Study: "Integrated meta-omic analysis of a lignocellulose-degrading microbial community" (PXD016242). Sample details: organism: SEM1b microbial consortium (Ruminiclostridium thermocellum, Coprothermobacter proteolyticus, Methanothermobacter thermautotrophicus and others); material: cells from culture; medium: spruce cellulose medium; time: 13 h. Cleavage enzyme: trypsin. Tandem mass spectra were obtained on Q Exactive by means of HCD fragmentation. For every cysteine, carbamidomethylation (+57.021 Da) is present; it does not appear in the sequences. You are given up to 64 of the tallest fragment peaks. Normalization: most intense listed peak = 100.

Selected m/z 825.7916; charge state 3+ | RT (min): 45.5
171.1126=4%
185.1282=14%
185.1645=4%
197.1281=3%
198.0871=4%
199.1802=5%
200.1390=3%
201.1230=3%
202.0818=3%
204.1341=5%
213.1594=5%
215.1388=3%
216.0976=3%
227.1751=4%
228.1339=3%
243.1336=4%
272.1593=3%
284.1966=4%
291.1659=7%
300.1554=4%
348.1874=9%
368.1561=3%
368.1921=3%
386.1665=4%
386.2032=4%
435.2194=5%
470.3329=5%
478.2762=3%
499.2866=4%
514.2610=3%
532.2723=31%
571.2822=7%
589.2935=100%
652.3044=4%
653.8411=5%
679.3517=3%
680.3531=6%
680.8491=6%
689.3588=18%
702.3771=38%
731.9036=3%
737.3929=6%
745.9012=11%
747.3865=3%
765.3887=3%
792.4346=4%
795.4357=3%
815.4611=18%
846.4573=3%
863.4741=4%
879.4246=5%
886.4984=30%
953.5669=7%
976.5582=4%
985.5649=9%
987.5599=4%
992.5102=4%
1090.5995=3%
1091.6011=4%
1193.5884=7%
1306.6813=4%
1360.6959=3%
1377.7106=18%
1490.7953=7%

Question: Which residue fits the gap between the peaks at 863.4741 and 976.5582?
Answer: Gap of 113.0841 observed, consistent with residue mass 113.0841 for leucine or isoleucine (L/I).

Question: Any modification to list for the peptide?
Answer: Nope.

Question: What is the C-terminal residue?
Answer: Lysine, written K.

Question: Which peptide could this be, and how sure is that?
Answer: ALSNINLHINTGELVALLGPSGSGK
Estimated confidence: almost certain

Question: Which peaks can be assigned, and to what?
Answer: 204.1341 -> y2; 291.1659 -> y3; 348.1874 -> y4; 435.2194 -> y5; 532.2723 -> y6; 589.2935 -> y7; 702.3771 -> y8; 815.4611 -> y9; 886.4984 -> y10; 985.5649 -> y11; 185.1282 -> b2; 272.1593 -> b3; 386.2032 -> b4; 499.2866 -> b5; 863.4741 -> b8; 976.5582 -> b9; 1090.5995 -> b10; 1377.7106 -> b13; 689.3588 -> b13(2+); 1490.7953 -> b14; 745.9012 -> b14(2+); 795.4357 -> b15(2+); 514.2610 -> y6-H2O; 571.2822 -> y7-H2O; 368.1921 -> b4-H2O; 1360.6959 -> b13-NH3; 680.3531 -> b13-H2O(2+); 680.8491 -> b13-NH3(2+); 737.3929 -> b14-NH3(2+); 171.1126 -> int(VA); 185.1645 -> int(LV-CO); 198.0871 -> int(NT-H2O); 199.1802 -> int(LL-CO); 200.1390 -> int(NI-CO); 201.1230 -> int(LS); 202.0818 -> int(SN); 213.1594 -> int(LV); 215.1388 -> int(EL-CO); 216.0976 -> int(NT); 227.1751 -> int(LL); 228.1339 -> int(NI); 243.1336 -> int(EL); 284.1966 -> int(LVA); 300.1554 -> int(GEL); 386.1665 -> int(PSGSG); 478.2762 -> int(INLH); 1091.6011 -> b10 13C